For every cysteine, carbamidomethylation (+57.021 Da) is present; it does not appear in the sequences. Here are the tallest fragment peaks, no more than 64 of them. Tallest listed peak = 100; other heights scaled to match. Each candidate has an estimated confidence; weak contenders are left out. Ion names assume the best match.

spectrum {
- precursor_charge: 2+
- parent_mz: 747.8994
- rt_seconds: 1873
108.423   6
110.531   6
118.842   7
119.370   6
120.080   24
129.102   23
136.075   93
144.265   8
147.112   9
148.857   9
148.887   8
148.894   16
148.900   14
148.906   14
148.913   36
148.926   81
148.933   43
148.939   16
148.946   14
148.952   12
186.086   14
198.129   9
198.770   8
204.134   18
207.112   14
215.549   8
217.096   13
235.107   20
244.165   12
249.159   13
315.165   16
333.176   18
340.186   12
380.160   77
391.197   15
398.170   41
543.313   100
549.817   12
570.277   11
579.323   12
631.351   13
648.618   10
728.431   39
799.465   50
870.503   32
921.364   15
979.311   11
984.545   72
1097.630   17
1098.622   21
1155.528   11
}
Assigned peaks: y1 = 147.112 | y2 = 204.134 | y3 = 333.176 | y5 = 543.313 | y7 = 728.431 | y8 = 799.465 | y9 = 870.503 | y10 = 984.545 | y11 = 1097.630 | b2 = 235.107 | b3 = 398.170 | y1-H2O = 129.102 | y3-H2O = 315.165 | b2-H2O = 217.096 | b3-H2O = 380.160 | a2 = 207.112 | NA internal = 186.086 | PIE internal = 340.186 | YLN internal = 391.197 | F immonium = 120.080 | Y immonium = 136.075
Candidate peptides:
1) FSYLNAAGKPIEGK (secure, 99%)
Mods: none | Elemental formula: C69H107N17O20 | Precursor mass error: -2.4 ppm | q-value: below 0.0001 | Precursor neutral mass: 1493.784 Da | Order not fixed by the main ion series: F1-S2, G8-K9, P10-I11

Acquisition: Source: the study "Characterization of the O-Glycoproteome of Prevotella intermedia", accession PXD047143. Organism(s): Prevotella intermedia ATCC 25611 = DSM 20706. Sample details: strain: ATCC 25611. The peptides result from digestion with trypsin. Run on Orbitrap Fusion Lumos.